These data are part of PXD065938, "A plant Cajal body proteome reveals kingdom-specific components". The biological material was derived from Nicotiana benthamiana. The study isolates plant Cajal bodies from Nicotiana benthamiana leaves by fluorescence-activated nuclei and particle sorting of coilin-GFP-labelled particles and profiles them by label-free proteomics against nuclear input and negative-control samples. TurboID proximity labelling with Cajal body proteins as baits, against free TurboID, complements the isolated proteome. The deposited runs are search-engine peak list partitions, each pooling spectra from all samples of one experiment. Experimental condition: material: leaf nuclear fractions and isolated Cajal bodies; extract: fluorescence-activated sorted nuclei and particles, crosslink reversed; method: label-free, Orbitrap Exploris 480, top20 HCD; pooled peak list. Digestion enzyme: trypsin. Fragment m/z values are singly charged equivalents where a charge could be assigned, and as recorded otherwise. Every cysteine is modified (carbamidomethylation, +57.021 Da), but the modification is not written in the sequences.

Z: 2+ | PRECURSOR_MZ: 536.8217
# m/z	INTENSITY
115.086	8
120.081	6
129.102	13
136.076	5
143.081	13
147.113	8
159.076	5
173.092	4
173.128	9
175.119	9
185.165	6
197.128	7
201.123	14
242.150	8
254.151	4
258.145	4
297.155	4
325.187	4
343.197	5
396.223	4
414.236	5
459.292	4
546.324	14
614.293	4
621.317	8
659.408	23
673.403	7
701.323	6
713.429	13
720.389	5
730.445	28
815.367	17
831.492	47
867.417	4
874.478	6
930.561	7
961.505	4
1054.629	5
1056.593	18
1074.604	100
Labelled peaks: 147.113: y1 +K, 459.292: y5, 546.324: y6 +S, 659.408: y7 +L, 730.445: y8 +A, 831.492: y9 +T, 930.561: y10 +V, 143.081: b2 +AA, 242.150: b3 +V, 343.197: b4 +T, 414.236: b5 +A, 129.102: y1-H2O, 325.187: b4-H2O, 396.223: b5-H2O, 115.086: a2, 159.076: int(SA), 173.092: int(TA), 173.128: int(VT-CO), 201.123: int(VT)
Proposed peptides:
#1 AAVTALSAAAVK (prob. 99%)
PTMs: none | Formula: C47H85N13O15 | Precursor mass error: +0.0 ppm | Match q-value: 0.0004 | Neutral mass: 1071.629 Da | Residues whose order the peaks leave open: A8-V11